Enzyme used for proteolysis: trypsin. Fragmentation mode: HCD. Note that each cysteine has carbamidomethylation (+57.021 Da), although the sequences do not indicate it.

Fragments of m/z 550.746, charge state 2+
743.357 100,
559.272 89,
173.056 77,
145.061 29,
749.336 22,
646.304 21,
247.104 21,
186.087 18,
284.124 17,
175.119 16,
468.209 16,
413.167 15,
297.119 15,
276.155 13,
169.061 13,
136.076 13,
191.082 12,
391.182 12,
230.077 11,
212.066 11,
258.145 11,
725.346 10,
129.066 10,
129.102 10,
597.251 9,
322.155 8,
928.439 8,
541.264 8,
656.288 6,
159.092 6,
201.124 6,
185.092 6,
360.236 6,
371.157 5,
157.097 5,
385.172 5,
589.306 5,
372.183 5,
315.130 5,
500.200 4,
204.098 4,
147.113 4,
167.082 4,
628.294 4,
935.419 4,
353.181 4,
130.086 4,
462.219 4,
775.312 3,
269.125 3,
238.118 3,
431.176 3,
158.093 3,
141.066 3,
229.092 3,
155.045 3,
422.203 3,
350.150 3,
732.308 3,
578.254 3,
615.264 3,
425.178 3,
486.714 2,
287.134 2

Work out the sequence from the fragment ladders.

The neutral mass calculated from the precursor m/z 550.746 and charge 2+ is 1099.477 Da.

y series (read from the C-terminus; start 19.018, water plus a proton):
y1 147.113: +128.095 = K
y2 276.155: +129.042 = E
y3 391.182: +115.027 = D
y4 462.219: +71.037 = A
y5 559.272: +97.053 = P
y6 646.304: +87.032 = S
y7 743.357: +97.053 = P
y9 928.439: +185.082 = possibly A + N, or G + Q
Intact peptide (MH+) less the final y ion: 172.05 = possibly D + G

b ladder (N-terminus first), start = proton (1.007):
b? 173.056: +172.049 = possibly D + G
b? 230.077: +57.021 = G

The complement of y 743.357 lies 128.06 from b 230.077: Q

Combined: [gap 172.049]GQPSPADEK. These steps give only the mass of each gap.

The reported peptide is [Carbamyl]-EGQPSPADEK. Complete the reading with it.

172.049 = [Carbamyl]-E (calculated 172.048)
Peptide mass: 1099.478 Da (calculated).

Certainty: high, 99%
Explained peaks:
147.113: y1
276.155: y2
391.182: y3
462.219: y4
559.272: y5
646.304: y6
743.357: y7
372.183: y7++
928.439: y9
173.056: b1
230.077: b2
129.102: y1-H2O
130.086: y1-NH3
258.145: y2-H2O
541.264: y5-H2O
628.294: y6-H2O
725.346: y7-H2O
212.066: b2-H2O
145.061: a1
157.097: PS-CO internal
158.093: GQ-CO internal
167.082: PS-H2O internal
185.092: PS internal
186.087: GQ internal
284.124: PAD internal
353.181: PSPA internal
371.157: SPAD internal
413.167: PADE internal
468.209: PSPAD internal
597.251: PSPADE internal